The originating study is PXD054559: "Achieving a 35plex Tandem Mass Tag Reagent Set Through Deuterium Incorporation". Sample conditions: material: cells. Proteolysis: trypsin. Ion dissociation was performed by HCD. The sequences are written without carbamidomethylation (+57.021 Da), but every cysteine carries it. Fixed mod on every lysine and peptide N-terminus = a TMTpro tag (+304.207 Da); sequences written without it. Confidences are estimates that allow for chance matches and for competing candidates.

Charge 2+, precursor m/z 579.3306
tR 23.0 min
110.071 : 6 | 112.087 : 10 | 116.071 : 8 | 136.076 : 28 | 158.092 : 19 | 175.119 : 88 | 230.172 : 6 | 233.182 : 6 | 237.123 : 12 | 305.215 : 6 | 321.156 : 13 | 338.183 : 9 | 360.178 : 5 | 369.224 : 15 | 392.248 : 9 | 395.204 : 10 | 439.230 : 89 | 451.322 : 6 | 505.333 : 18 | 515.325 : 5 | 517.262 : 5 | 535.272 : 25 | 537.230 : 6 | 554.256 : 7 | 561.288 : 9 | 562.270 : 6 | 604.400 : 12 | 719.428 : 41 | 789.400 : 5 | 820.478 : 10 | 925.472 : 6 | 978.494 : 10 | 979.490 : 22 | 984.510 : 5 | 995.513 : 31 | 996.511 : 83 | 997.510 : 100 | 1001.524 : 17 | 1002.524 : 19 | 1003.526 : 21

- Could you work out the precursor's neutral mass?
  First m/z − 1.00728, then × 2: 1156.647 Da.

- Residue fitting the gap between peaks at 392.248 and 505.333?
  The separation is 113.085, consistent with leucine or isoleucine (L/I) at residue mass 113.084.

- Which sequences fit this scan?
  SLVDTYR
Confidence in the match: 0.99
Other candidates: none

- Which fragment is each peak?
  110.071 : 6 [unassigned] | 112.087 : 10 [imm R-NH3] | 116.071 : 8 [unassigned] | 136.076 : 28 [imm Y] | 158.092 : 19 [y1-NH3+] | 175.119 : 88 [y1+] | 230.172 : 6 [unassigned] | 233.182 : 6 [unassigned] | 237.123 : 12 [unassigned] | 305.215 : 6 [cleaved tag] | 321.156 : 13 [y2-NH3+] | 338.183 : 9 [y2+] | 360.178 : 5 [unassigned] | 369.224 : 15 [unassigned] | 392.248 : 9 [b1+] | 395.204 : 10 [unassigned] | 439.230 : 89 [y3+] | 451.322 : 6 [unassigned] | 505.333 : 18 [b2+] | 515.325 : 5 [unassigned] | 517.262 : 5 [unassigned] | 535.272 : 25 [unassigned] | 537.230 : 6 [y4-NH3+] | 554.256 : 7 [y4+] | 561.288 : 9 [unassigned] | 562.270 : 6 [unassigned] | 604.400 : 12 [b3+] | 719.428 : 41 [b4+] | 789.400 : 5 [unassigned] | 820.478 : 10 [b5+] | 925.472 : 6 [unassigned] | 978.494 : 10 [unassigned] | 979.490 : 22 [unassigned] | 984.510 : 5 [unassigned] | 995.513 : 31 [unassigned] | 996.511 : 83 [unassigned] | 997.510 : 100 [unassigned] | 1001.524 : 17 [unassigned] | 1002.524 : 19 [unassigned] | 1003.526 : 21 [unassigned]

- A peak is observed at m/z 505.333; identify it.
  You are looking at b2+ at m/z 505.333, which corresponds to the first 2 residues (SL), charge 1+.

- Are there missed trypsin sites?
  There are none.

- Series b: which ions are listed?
  b1, b2, b3, b4 and b5.

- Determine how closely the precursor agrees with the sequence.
  The m/z should be 579.3279 in theory, so the error is +4.6 ppm.